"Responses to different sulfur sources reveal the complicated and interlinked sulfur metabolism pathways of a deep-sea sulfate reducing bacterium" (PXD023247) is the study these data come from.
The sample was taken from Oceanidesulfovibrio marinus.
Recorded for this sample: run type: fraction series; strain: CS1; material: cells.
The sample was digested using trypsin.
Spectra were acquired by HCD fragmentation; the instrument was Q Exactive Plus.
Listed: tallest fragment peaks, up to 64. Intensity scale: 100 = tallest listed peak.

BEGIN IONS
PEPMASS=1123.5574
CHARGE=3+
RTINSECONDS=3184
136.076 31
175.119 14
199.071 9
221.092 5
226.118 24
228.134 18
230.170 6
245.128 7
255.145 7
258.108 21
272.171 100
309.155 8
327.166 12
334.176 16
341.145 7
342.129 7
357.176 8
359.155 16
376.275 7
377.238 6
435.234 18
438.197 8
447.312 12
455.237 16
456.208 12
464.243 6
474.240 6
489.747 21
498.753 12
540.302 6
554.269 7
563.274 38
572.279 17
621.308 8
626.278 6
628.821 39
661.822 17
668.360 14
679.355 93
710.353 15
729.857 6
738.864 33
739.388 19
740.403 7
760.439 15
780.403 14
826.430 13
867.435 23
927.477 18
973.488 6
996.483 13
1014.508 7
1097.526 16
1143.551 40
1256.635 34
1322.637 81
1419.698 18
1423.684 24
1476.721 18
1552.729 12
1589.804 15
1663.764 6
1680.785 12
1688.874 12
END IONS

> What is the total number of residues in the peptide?
It contains 27 residues.

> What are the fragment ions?
- 136.076: immonium Y
- 175.119: y1
- 221.092: int. YG
- 226.118: int. PQ
- 228.134: int. VQ
- 230.170: cleaved tag
- 245.128: int. PF
- 255.145: y2-NH3
- 258.108: int. QE
- 272.171: y2
- 309.155: int. TPQ-H2O
- 327.166: int. TPQ
- 334.176: int. LYG
- 341.145: int. QET-H2O
- 357.176: int. VQE
- 359.155: int. QET
- 377.238: b1
- 435.234: y3
- 456.208: int. QETP
- 540.302: b2
- 661.822: y11 2+
- 668.360: b3
- 679.355: y5
- 780.403: y6
- 826.430: b5
- 867.435: y7
- 927.477: b6
- 996.483: y8
- 1014.508: b7
- 1097.526: y9
- 1143.551: b8
- 1256.635: b9
- 1322.637: y11
- 1419.698: b10
- 1423.684: y12
- 1476.721: b11
- 1552.729: y13
- 1589.804: b12
- 1663.764: y14-NH3
- 1680.785: y14
- 1688.874: b13

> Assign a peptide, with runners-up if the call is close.
(+229.16)-FYQASTSELYGLVQETPQTESTPFYPR
Confidence: 0.99

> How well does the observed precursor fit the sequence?
theoretical_mz=1123.5557; error=+1.6 ppm.

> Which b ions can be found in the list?
b1, b2, b3, b5, b6, b7, b8, b9, b10, b11, b12 and b13.